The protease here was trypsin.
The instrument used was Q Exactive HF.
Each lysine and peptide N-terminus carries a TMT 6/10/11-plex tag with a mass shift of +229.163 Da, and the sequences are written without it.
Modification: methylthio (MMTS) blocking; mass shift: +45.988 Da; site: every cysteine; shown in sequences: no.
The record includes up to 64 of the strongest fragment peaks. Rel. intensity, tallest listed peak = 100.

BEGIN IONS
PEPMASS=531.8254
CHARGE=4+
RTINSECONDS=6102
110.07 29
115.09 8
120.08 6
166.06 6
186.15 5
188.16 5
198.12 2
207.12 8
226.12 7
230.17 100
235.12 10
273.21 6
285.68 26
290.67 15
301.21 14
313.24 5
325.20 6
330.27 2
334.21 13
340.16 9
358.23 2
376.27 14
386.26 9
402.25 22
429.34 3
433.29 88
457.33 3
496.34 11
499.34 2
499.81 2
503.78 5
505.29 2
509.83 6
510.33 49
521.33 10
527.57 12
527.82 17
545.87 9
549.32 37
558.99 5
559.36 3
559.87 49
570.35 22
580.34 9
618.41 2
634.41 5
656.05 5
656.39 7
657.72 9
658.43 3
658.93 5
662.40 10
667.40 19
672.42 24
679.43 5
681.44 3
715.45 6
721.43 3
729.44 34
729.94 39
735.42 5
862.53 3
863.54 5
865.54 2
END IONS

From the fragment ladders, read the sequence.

For the precursor at m/z 531.8254 in charge state 4+, the neutral mass is 2123.272 Da.

From a start of water plus a proton (19.018), the y ions read from the C-terminal end:
y1 376.27: +357.25 = K(+229.16)
y2 433.29: +57.02 = G
y3 570.35: +137.06 = H
y4 667.40: +97.05 = P
Beyond the last y ion, up to the whole peptide (MH+): 1456.88 = an unresolved gap

Starting from a proton (1.007), the b series reads from the N-terminus:
b1 301.21: +300.20 = A with the terminal +229.16
b2 402.25: +101.04 = T
b3 549.32: +147.07 = F
b4 662.40: +113.08 = L/I

Between the cleavages of b 662.40 and y 667.40, by the precursor mass: 795.49 = an unresolved gap

Combined: ATFL[795.49]PHGK. These steps give only the mass of each gap. Read L as L or I.

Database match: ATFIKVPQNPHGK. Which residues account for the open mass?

K[TMT6plex]VPQN accounts for the 795.49 gap (calc. 795.481).
Peptide mass: 2123.282 Da (calculated).

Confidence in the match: 99%
Fragment matches: y1 +K = 376.27 | y2 +G = 433.29 | y3 +H = 570.35 | y3(2+) = 285.68 | y4 +P = 667.40 | y4(2+) = 334.21 | y7(2+) +PQN = 503.78 | b1 +A = 301.21 | b2 +T = 402.25 | b3 +F = 549.32 | b4 +I = 662.40 | b5(2+) +K = 510.33 | b6(2+) +V = 559.87 | b8(2+) +PQ = 672.42 | b9(2+) +N = 729.44 | a1 = 273.21 | a3 = 521.33 | a4 = 634.41 | precursor-NH3(4+) = 527.57 | PQ-CO internal = 198.12 | PH-CO internal = 207.12 | PQ internal = 226.12 | PH internal = 235.12 | PQN internal = 340.16 | KV-CO internal = 429.34 | KV internal = 457.33 | FIK internal = 618.41 | H immonium = 110.07 | F immonium = 120.08 | whole tag = 230.17 | precursor-NH3(4+) iso1 = 527.82 | b9(2+) iso1 = 729.94